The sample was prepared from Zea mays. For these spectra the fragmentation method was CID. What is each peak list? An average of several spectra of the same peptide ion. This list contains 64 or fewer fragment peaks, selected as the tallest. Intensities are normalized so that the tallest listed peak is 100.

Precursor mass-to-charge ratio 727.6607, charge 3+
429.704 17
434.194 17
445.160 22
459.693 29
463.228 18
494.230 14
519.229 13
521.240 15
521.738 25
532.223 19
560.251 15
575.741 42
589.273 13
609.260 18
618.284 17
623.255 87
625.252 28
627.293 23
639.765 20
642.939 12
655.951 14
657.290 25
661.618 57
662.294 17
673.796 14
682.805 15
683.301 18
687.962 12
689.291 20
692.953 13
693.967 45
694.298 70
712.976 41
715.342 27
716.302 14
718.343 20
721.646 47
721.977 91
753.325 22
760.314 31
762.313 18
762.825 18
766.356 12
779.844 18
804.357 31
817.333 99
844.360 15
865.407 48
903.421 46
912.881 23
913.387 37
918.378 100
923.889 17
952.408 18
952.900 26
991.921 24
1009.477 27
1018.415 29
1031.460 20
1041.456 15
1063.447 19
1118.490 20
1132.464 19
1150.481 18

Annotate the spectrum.
459.693: y9 2+
463.228: y5
494.230: b5
532.223: b9 2+
575.741: b10 2+
623.255: y6
639.765: y12 2+
657.290: b6
661.618: y18 3+
673.796: b12-H2O 2+
682.805: b12 2+
683.301: b12 2+ iso1
689.291: y13 2+
693.967: y19 3+
694.298: y19 3+ iso1
721.646: prec-H2O 3+
721.977: prec-NH3 3+
760.314: y7
762.825: y14 2+
779.844: b14 2+
804.357: b7
817.333: y8
844.360: y15 2+
903.421: b8
912.881: y16 2+
913.387: y16 2+ iso1
918.378: y9
923.889: b17 2+
952.408: b18 2+
952.900: b18 2+ iso1
991.921: y18 2+
1031.460: y10
1063.447: b9
1118.490: y11
1132.464: b10-H2O
1150.481: b10

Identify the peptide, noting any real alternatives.
TPGTHYFVC(+57.02)SITGHC(+57.02)GAGMK (prob. 99%)